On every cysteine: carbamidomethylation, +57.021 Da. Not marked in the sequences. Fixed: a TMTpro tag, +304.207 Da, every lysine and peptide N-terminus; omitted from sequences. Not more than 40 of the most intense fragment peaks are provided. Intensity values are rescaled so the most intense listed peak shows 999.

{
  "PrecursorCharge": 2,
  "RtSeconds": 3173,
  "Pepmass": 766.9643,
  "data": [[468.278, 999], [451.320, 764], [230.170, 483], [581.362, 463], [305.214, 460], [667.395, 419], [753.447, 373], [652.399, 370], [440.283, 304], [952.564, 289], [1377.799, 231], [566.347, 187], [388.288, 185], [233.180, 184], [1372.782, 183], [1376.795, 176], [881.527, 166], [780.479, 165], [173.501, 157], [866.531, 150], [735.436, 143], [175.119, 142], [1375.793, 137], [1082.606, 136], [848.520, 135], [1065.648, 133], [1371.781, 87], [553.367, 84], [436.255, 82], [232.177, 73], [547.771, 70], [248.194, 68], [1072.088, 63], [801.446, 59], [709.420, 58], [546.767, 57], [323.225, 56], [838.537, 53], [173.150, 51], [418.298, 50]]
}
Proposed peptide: YIATITDK
Confidence in the match: firm, 99%
Close rivals: none
Chemical formula: C58[13C]14H119N11[15N]4O20 | Theoretical neutral mass: 1531.9107 Da | Precursor error: +2.2 ppm | Matched intensity: 69% | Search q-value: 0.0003 | Order taken from the database: none
Peak assignments: y1 +K at 451.320, y2 +D at 566.347, y3 +T at 667.395, y4 +I at 780.479, y5 +T at 881.527, y6 +A at 952.564, y7 +I at 1065.648, b1 +Y at 468.278, b2 +I at 581.362, b3 +A at 652.399, b4 +T at 753.447, b5 +I at 866.531, b7 +TD at 1082.606, b4-H2O at 735.436, b5-H2O at 848.520, a1 at 440.283, a2 at 553.367, a5 at 838.537, whole tag at 305.214

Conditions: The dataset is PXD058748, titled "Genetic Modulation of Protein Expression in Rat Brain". In terms of species, the sample is from Rattus norvegicus. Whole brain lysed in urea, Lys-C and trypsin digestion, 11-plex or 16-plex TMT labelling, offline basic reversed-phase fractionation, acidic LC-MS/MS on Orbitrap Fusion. Sample conditions: material: whole brain. The sample was digested using trypsin. Mass spectrometer: Orbitrap Fusion. Fragmentation method: HCD.